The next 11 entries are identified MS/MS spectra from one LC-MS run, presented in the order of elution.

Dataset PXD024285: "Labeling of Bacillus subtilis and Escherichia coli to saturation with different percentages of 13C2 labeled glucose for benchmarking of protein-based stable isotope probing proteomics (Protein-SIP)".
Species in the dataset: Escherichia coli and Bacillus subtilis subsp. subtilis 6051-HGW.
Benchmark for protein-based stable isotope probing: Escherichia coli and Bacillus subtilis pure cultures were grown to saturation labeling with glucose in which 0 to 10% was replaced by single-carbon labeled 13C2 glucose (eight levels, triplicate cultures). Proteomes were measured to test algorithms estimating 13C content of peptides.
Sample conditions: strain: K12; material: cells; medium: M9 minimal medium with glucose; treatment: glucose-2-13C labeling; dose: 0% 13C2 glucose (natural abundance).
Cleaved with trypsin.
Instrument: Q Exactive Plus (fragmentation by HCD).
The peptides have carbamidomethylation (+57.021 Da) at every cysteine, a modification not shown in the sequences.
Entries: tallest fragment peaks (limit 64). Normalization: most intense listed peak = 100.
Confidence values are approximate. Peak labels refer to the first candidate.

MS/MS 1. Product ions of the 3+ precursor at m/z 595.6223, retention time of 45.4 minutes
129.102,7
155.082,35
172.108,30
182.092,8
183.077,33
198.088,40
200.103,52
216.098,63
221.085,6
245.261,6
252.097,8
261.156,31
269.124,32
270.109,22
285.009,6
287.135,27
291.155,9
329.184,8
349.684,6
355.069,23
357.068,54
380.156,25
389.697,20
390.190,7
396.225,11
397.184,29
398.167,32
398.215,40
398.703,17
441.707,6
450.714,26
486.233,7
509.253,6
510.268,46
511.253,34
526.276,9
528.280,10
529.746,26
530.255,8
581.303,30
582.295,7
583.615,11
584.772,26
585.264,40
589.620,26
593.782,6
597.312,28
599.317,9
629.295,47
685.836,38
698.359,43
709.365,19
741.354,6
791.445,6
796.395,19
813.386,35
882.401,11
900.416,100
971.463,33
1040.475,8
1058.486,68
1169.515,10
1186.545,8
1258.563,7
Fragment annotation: 129.102 -> y1-H2O; 172.108 -> a2; 182.092 -> b2-H2O; 183.077 -> b2-NH3; 198.088 -> SQ-H2O internal; 200.103 -> b2; 216.098 -> SQ internal; 261.156 -> y3; 269.124 -> b3-H2O; 270.109 -> b3-NH3; 287.135 -> b3; 329.184 -> SQL internal; 349.684 -> y7++; 397.184 -> b4-H2O; 398.167 -> b4-NH3; 398.215 -> y4; 441.707 -> y9-H2O++; 450.714 -> y9++; 486.233 -> y10++; 509.253 -> y5-NH3; 510.268 -> b5-H2O; 511.253 -> b5-NH3; 526.276 -> y5; 528.280 -> b5; 529.746 -> y11++; 581.303 -> b6-H2O; 584.772 -> y12-H2O++; 585.264 -> y12-NH3++; 589.620 -> precursor-H2O+++; 593.782 -> y12++; 597.312 -> y6; 599.317 -> b6; 629.295 -> y13++; 685.836 -> y14++; 698.359 -> y7; 709.365 -> b7-H2O; 741.354 -> y15-NH3++; 796.395 -> b8-H2O; 813.386 -> y8; 882.401 -> y9-H2O; 900.416 -> y9; 971.463 -> y10; 1040.475 -> y11-H2O; 1058.486 -> y11; 1169.515 -> y12-NH3; 1186.545 -> y12
Hits: {"QASQLAQSASDTAQHGGK": "99%"}

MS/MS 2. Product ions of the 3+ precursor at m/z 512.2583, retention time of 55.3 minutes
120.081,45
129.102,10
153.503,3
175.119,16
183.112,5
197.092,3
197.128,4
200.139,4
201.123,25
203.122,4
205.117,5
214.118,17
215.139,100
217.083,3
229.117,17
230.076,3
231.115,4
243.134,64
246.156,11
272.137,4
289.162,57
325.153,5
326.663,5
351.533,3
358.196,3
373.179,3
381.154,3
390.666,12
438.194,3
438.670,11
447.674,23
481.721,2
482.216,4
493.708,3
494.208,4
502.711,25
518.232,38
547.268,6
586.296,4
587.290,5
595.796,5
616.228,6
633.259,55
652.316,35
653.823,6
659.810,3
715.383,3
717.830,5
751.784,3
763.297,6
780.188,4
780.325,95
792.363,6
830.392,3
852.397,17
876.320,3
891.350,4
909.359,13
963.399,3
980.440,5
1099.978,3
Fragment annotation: 175.119 -> y1; 201.123 -> a2; 229.117 -> b2; 272.137 -> y2-NH3; 289.162 -> y2; 326.663 -> y5++; 381.154 -> EHN internal; 481.721 -> y8-H2O++; 482.216 -> y8-NH3++; 547.268 -> y9++; 652.316 -> y5; 653.823 -> y11++; 852.397 -> y7; 980.440 -> y8
Hits: {"VEVNLQAEPEHNR": "99%"}

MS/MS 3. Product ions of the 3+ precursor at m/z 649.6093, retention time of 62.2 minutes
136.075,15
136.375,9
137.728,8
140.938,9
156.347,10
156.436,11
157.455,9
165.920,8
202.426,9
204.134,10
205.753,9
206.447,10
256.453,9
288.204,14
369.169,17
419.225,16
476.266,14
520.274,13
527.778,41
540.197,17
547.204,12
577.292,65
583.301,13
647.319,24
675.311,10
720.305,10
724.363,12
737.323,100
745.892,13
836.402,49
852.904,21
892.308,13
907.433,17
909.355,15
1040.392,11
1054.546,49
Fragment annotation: 136.075 -> immonium Y; 204.134 -> y2; 369.169 -> y8++; 419.225 -> y5; 520.274 -> y6; 577.292 -> y7; 720.305 -> y8-NH3; 737.323 -> y8; 836.402 -> y9; 907.433 -> y10; 909.355 -> b8; 1040.392 -> b9
Hits: {"GMNNTNYNMAVCGTSGAGK": "90%"}

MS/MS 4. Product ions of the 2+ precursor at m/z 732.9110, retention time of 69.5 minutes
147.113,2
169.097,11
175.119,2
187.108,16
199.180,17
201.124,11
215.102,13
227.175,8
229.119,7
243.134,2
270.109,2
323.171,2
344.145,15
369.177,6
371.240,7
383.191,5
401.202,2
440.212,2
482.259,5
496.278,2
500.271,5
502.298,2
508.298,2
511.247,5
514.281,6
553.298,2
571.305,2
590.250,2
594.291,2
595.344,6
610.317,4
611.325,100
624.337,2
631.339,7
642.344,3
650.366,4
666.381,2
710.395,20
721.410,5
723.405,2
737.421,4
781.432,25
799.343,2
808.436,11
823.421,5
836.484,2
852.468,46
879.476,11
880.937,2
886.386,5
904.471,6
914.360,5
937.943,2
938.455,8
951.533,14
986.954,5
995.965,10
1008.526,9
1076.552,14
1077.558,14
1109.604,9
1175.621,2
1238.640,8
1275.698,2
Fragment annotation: 175.119 -> y1; 199.180 -> a2; 201.124 -> TV internal; 227.175 -> b2; 243.134 -> IE internal; 323.171 -> PPQ internal; 401.202 -> IEGT internal; 496.278 -> b5-H2O; 514.281 -> b5; 595.344 -> b6-H2O; 611.325 -> y6; 666.381 -> b7-H2O; 710.395 -> y7; 737.421 -> b8-H2O; 781.432 -> y8; 836.484 -> b9-H2O; 852.468 -> y9; 1109.604 -> y12; 1238.640 -> y13
Hits: {"LIEGTVAAVPPQGGR": "99%"}

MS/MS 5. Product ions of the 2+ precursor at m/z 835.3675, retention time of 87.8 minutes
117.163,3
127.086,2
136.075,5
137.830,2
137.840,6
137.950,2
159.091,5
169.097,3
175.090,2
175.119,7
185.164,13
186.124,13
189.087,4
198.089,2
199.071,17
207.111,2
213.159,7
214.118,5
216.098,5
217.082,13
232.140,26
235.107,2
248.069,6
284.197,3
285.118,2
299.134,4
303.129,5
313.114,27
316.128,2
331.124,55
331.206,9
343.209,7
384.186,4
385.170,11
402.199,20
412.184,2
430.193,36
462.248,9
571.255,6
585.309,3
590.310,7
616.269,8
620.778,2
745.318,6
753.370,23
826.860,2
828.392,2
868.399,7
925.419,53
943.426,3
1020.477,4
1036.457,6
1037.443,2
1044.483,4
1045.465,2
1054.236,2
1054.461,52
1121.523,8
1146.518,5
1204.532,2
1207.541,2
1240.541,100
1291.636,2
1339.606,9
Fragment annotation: 136.075 -> immonium Y; 159.091 -> immonium W; 175.119 -> y1; 186.124 -> NV-CO internal; 189.087 -> a2; 198.089 -> TN-H2O internal; 199.071 -> b2-H2O; 214.118 -> NV internal; 216.098 -> TN internal; 217.082 -> b2; 232.140 -> y2; 303.129 -> a3; 313.114 -> b3-H2O; 316.128 -> WE internal; 331.124 -> b3; 331.206 -> y3; 402.199 -> a4; 412.184 -> b4-H2O; 430.193 -> b4; 462.248 -> y4; 590.310 -> y5; 616.269 -> b5; 620.778 -> y10++; 745.318 -> b6; 753.370 -> y6; 826.860 -> precursor-NH3++; 868.399 -> y7; 925.419 -> y8; 1036.457 -> y9-H2O; 1037.443 -> y9-NH3; 1054.461 -> y9; 1240.541 -> y10; 1339.606 -> y11
Hits: {"DTNVWEGDYQMVGR": "99%"}

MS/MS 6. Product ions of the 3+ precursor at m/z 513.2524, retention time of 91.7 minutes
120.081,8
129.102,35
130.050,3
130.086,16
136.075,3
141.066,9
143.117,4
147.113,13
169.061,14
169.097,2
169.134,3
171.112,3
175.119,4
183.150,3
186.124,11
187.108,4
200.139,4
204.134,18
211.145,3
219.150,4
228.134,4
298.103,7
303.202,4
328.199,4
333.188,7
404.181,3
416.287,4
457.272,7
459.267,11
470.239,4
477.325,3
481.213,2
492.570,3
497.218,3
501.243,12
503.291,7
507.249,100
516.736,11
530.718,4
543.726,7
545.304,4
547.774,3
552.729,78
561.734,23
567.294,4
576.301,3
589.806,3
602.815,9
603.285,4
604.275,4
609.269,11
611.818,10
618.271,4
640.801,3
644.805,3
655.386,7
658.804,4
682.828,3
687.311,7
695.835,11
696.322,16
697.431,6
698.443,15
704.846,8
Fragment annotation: 129.102 -> y1-H2O; 130.086 -> y1-NH3; 147.113 -> y1; 186.124 -> y2-H2O; 187.108 -> y2-NH3; 204.134 -> y2; 303.202 -> y3; 470.239 -> y12+++; 507.249 -> precursor-H2O+++; 589.806 -> y10++; 609.269 -> b10-H2O++; 618.271 -> b10++; 658.804 -> b11-H2O++; 687.311 -> b12-H2O++; 696.322 -> b12++; 704.846 -> y12++
Hits: {"EETIM[+15.9949]EETKQVGK": "90%"}

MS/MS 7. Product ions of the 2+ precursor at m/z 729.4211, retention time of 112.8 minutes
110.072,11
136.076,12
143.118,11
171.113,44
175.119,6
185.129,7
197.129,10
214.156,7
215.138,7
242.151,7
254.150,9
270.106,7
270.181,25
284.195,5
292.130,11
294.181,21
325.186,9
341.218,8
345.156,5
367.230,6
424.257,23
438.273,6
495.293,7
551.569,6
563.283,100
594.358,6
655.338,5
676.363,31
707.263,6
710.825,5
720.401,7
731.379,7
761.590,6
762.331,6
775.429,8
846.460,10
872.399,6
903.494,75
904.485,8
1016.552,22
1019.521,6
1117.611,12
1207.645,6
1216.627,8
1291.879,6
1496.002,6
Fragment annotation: 143.118 -> a2; 171.113 -> b2; 197.129 -> TI-H2O internal; 215.138 -> TI internal; 242.151 -> AVA internal; 270.106 -> PGD internal; 270.181 -> b3; 284.195 -> AVL internal; 294.181 -> y2; 341.218 -> b4; 424.257 -> b5-H2O; 563.283 -> y5; 594.358 -> b7-H2O; 676.363 -> y6; 775.429 -> y7; 846.460 -> y8; 903.494 -> y9; 1117.611 -> y11
Hits: {"VAVATIGAVLPGDFK": "99%"}

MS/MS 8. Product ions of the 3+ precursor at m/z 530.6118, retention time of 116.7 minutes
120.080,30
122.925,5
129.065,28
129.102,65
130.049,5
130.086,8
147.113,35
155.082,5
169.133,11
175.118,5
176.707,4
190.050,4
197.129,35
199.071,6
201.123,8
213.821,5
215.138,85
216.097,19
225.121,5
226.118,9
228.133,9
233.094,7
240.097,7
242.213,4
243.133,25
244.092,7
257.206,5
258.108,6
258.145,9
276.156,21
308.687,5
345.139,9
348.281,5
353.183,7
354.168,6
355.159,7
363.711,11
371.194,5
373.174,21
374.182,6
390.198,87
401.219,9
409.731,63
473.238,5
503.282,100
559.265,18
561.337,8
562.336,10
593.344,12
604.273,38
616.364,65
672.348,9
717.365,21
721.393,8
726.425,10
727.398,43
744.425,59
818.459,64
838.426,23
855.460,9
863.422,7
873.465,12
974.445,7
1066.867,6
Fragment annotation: 129.102 -> y1-H2O; 130.086 -> y1-NH3; 147.113 -> y1; 215.138 -> EL-CO internal; 216.097 -> NT internal; 225.121 -> EL-H2O internal; 228.133 -> IN internal; 240.097 -> EQ-H2O internal; 243.133 -> EL internal; 244.092 -> NE internal; 258.108 -> EQ internal; 258.145 -> y2-H2O; 276.156 -> y2; 308.687 -> y5++; 345.139 -> NTE internal; 353.183 -> LEQ-H2O internal; 363.711 -> y6-H2O++; 371.194 -> LEQ internal; 373.174 -> y3-NH3; 374.182 -> b3; 390.198 -> y3; 473.238 -> KNTE internal; 503.282 -> y4; 604.273 -> b5; 616.364 -> y5; 717.365 -> b6; 727.398 -> y6-NH3; 744.425 -> y6; 855.460 -> y7-H2O; 873.465 -> y7
Hits: {"MKNTELEQLINEK": "99%"}

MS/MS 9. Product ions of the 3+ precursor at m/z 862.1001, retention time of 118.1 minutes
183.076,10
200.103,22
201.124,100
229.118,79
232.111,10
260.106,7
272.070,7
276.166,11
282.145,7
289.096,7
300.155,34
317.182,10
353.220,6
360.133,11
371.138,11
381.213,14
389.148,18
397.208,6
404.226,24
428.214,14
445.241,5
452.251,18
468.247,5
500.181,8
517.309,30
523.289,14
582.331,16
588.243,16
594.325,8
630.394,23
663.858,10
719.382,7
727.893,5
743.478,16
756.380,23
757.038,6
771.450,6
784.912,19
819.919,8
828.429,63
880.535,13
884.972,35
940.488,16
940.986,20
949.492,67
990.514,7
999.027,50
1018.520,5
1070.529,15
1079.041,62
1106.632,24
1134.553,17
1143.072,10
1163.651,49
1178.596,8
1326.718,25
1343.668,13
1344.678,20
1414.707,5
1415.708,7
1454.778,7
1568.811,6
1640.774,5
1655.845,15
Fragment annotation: 200.103 -> AQ internal; 201.124 -> a2; 229.118 -> b2; 232.111 -> CV-CO internal; 260.106 -> CV internal; 276.166 -> y2; 282.145 -> b3-H2O; 289.096 -> QC internal; 300.155 -> b3; 360.133 -> AQC internal; 371.138 -> CVE-H2O internal; 389.148 -> CVE internal; 404.226 -> y3; 428.214 -> b4; 517.309 -> y4; 582.331 -> y10++; 588.243 -> b5; 630.394 -> y5; 663.858 -> y11++; 719.382 -> y12-NH3++; 727.893 -> y12++; 743.478 -> y6; 784.912 -> y13++; 819.919 -> y14-NH3++; 828.429 -> y14++; 880.535 -> y7; 884.972 -> y15++; 940.488 -> y16-H2O++; 940.986 -> y16-NH3++; 949.492 -> y16++; 990.514 -> y17-NH3++; 999.027 -> y17++; 1070.529 -> y18-NH3++; 1079.041 -> y18++; 1106.632 -> y9; 1134.553 -> y19-NH3++; 1143.072 -> y19++; 1163.651 -> y10; 1178.596 -> y20++; 1326.718 -> y11; 1454.778 -> y12; 1568.811 -> y13; 1655.845 -> y14
Hits: {"DLAQCVEISNQYGPEHLIIQTR": "99%"}

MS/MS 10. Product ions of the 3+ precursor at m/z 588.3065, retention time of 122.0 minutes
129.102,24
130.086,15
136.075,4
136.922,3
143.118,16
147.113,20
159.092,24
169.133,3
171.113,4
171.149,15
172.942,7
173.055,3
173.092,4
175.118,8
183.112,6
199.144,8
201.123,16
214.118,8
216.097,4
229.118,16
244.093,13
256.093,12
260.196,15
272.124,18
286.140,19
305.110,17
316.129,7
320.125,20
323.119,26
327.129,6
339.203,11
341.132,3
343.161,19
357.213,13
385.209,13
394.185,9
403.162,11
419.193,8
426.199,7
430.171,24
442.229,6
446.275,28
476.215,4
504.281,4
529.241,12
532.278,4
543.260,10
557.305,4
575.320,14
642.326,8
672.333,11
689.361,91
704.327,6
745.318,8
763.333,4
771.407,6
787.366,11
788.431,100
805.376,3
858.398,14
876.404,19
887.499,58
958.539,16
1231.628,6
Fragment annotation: 129.102 -> y1-H2O; 130.086 -> y1-NH3; 143.118 -> AV-CO internal; 147.113 -> y1; 159.092 -> immonium W; 171.113 -> AV internal; 171.149 -> VV-CO internal; 173.055 -> DG internal; 173.092 -> TA internal; 199.144 -> VV internal; 201.123 -> a2; 214.118 -> VN internal; 216.097 -> NE-CO internal; 229.118 -> b2; 244.093 -> NE internal; 260.196 -> y2; 272.124 -> DGV internal; 286.140 -> b3; 316.129 -> EW internal; 320.125 -> FGD internal; 343.161 -> VNE internal; 357.213 -> a4; 385.209 -> b4; 419.193 -> DGVF internal; 430.171 -> NEW internal; 442.229 -> VVNE internal; 446.275 -> y3; 504.281 -> a5; 529.241 -> VNEW internal; 532.278 -> b5; 543.260 -> NEWL internal; 557.305 -> y4-H2O; 575.320 -> y4; 672.333 -> y5-NH3; 689.361 -> y5; 704.327 -> b7; 771.407 -> y6-NH3; 787.366 -> b8-H2O; 788.431 -> y6; 805.376 -> b8; 858.398 -> b9-H2O; 876.404 -> b9; 887.499 -> y7; 958.539 -> y8; 1231.628 -> y11
Hits: {"IDGVFGDTAVVNEWLK": "99%"}

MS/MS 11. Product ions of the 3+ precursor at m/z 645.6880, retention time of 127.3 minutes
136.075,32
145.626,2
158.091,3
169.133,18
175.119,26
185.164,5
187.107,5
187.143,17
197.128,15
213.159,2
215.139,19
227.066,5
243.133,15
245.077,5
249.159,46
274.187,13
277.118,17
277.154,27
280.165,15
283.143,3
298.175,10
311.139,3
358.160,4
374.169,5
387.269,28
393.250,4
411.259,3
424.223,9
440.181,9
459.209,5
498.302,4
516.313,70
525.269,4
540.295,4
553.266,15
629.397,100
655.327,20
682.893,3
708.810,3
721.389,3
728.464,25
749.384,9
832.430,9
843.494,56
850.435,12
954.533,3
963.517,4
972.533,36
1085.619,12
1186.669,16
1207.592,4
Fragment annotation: 136.075 -> immonium Y; 158.091 -> y1-NH3; 169.133 -> PV-CO internal; 175.119 -> y1; 185.164 -> VL-CO internal; 187.143 -> TL-CO internal; 197.128 -> PV internal; 213.159 -> VL internal; 215.139 -> TL internal; 227.066 -> ED-H2O internal; 243.133 -> LE internal; 245.077 -> ED internal; 249.159 -> a2; 274.187 -> y2; 277.118 -> FE internal; 277.154 -> b2; 280.165 -> PVT-H2O internal; 283.143 -> YF-CO internal; 298.175 -> PVT internal; 311.139 -> YF internal; 358.160 -> LED internal; 374.169 -> FEP internal; 387.269 -> y3; 411.259 -> PVTL internal; 424.223 -> b3; 440.181 -> YFE internal; 459.209 -> TLED internal; 498.302 -> y4-H2O; 516.313 -> y4; 525.269 -> a4; 553.266 -> b4; 629.397 -> y5; 655.327 -> PVTLED internal; 682.893 -> y12-H2O++; 721.389 -> a6; 728.464 -> y6; 749.384 -> b6; 832.430 -> b7-H2O; 843.494 -> y7; 850.435 -> b7; 954.533 -> y8-H2O; 963.517 -> b8; 972.533 -> y8; 1085.619 -> y9; 1186.669 -> y10; 1207.592 -> b10
Hits: {"LYFEPVTLEDVLEIVR": "99%"}